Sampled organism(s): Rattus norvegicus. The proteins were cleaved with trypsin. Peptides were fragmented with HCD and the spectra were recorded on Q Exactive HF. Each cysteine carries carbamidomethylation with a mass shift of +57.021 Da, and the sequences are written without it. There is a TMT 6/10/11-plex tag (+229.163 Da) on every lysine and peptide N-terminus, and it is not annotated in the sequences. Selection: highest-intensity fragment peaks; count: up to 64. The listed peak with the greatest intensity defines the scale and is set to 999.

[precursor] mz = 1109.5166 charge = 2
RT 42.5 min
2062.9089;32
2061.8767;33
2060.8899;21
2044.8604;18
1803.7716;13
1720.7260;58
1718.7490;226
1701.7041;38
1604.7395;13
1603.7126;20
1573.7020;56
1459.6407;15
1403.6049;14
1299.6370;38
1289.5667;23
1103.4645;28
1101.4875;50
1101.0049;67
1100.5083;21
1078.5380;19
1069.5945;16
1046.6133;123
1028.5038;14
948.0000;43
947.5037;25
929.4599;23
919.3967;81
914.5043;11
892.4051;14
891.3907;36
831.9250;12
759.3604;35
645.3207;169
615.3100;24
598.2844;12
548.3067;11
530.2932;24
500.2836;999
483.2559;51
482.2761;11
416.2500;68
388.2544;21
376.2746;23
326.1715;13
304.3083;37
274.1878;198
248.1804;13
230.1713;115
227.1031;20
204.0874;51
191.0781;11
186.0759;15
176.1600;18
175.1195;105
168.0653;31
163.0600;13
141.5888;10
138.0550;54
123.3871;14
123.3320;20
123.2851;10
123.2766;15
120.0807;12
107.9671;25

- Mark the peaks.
  y1+ at 175.12 | y2+ at 274.19 | y4+ at 500.28 | y5+ at 615.31 | y8+ at 929.46 | y11+ at 1299.64 | y13+ at 1573.70 | b1+ at 416.25 | b2+ at 530.29 | b3+ at 645.32 | b4+ at 759.36 | b5+ at 919.40 | b7+ at 1103.46 | b8+ at 1289.57 | b9+ at 1403.60 | b11+ at 1603.71 | b12+ at 1718.75 | y4-H2O+ at 482.28 | y4-NH3+ at 483.26 | y5-NH3+ at 598.28 | b12-NH3+ at 1701.70 | a1+ at 388.25 | precursor-H2O++ at 1100.51 | precursor-NH3++ at 1101.00 | PE internal at 227.10 | PEV internal at 326.17 | whole tag at 230.17

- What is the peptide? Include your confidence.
  WNDNCPSWNTVDPEVR, probability 0.99

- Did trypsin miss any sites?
  None present.

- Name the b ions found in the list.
  b1, b2, b3, b4, b5, b7, b8, b9, b11 and b12.